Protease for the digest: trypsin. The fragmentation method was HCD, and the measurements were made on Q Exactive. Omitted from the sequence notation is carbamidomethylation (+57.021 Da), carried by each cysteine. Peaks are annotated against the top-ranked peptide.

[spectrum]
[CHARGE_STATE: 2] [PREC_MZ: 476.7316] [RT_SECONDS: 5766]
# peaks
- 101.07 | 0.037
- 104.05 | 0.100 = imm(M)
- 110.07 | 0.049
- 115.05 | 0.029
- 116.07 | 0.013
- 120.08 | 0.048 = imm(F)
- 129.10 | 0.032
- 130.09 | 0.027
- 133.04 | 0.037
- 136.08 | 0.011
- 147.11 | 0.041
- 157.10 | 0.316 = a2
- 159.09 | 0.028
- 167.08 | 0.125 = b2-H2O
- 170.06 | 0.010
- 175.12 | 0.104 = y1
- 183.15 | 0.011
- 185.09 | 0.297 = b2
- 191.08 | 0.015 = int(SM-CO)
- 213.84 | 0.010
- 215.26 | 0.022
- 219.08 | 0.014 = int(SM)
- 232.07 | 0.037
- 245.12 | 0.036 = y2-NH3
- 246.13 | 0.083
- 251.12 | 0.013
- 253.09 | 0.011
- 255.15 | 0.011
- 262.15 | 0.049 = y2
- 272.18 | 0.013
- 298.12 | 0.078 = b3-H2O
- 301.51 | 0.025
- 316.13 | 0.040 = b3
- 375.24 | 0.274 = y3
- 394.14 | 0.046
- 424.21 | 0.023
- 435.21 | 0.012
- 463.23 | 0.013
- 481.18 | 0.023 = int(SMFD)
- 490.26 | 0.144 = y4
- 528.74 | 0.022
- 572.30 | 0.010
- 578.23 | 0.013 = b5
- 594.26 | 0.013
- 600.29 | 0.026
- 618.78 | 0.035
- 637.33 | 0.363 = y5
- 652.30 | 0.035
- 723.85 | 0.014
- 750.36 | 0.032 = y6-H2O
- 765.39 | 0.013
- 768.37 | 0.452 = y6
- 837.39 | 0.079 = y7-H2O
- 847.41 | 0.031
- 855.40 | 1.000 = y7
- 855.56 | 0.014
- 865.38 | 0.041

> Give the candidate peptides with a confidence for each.
- PSMFDISR, probability 99%

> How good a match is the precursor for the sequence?
The calculated value is m/z 476.7315, and the resulting error is +0.3 ppm.